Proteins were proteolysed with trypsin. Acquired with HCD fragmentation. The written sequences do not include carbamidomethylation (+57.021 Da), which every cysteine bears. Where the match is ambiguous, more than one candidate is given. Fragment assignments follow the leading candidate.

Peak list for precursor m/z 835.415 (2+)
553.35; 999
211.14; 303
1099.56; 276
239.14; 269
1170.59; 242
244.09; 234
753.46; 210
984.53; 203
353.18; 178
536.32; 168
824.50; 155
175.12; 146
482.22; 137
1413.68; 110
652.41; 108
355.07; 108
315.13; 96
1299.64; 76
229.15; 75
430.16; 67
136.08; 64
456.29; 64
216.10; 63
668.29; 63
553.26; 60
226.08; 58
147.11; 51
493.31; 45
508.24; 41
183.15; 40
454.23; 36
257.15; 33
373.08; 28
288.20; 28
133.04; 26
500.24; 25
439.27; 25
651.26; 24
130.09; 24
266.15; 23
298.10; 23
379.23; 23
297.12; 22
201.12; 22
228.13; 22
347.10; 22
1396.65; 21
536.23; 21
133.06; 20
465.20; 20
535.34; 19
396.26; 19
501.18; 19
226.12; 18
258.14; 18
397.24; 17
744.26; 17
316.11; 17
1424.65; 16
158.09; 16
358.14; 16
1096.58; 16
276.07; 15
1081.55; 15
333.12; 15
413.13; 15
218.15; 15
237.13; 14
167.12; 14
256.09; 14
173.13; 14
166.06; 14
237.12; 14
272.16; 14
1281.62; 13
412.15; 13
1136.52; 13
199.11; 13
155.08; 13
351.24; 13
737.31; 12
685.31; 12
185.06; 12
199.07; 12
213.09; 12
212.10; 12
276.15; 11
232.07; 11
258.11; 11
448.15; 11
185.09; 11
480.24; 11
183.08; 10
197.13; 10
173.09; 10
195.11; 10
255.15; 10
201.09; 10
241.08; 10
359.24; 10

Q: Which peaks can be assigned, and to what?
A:
* 175.12 = y1 +R
* 288.20 = y2 +I
* 359.24 = y3 +A
* 456.29 = y4 +P
* 553.35 = y5 +P
* 652.41 = y6 +V
* 753.46 = y7 +T
* 824.50 = y8 +A
* 984.53 = y9 +C
* 1099.56 = y10 +D
* 1170.59 = y11 +A
* 1299.64 = y12 +E
* 1413.68 = y13 +N
* 257.15 = b2 +[Acetyl]-TL
* 500.24 = b4 +NE
* 158.09 = y1-NH3
* 439.27 = y4-NH3
* 536.32 = y5-NH3
* 1081.55 = y10-H2O
* 1281.62 = y12-H2O
* 1396.65 = y13-NH3
* 239.14 = b2-H2O
* 353.18 = b3-H2O
* 482.22 = b4-H2O
* 553.26 = b5-H2O
* 668.29 = b6-H2O
* 229.15 = a2
* 155.08 = AT-H2O internal
* 167.12 = PP-CO internal
* 173.09 = AT internal
* 173.13 = TV-CO internal
* 183.08 = EA-H2O internal
* 195.11 = PP internal
* 197.13 = VP internal
* 201.09 = EA internal
* 201.12 = TV internal
* 216.10 = NE-CO internal
* 226.08 = NE-H2O internal
* 228.13 = LN internal
* 232.07 = CA internal
* 244.09 = NE internal
* 266.15 = PPA internal
* 272.16 = ATV internal
* 276.07 = DC internal
* 297.12 = NEA-H2O internal
* 298.10 = EAD-H2O internal
* 315.13 = NEA internal
* 316.11 = EAD internal
* 333.12 = CAT internal
* 347.10 = ADC internal
* 379.23 = PPAI internal
* 430.16 = NEAD internal
* 448.15 = DCAT internal
* 133.04 = imm(C(cam))

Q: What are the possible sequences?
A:
1) [Acetyl]-TLNEADCATVPPAIR, 99%

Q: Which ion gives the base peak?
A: Identity of m/z 553.35: y5 - the last 5 residues (PPAIR), charge 1+.

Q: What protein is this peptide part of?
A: Succinate dehydrogenase [ubiquinone] flavoprotein subunit, mitochondrial (SDHA, P31040), residues 648 to 662.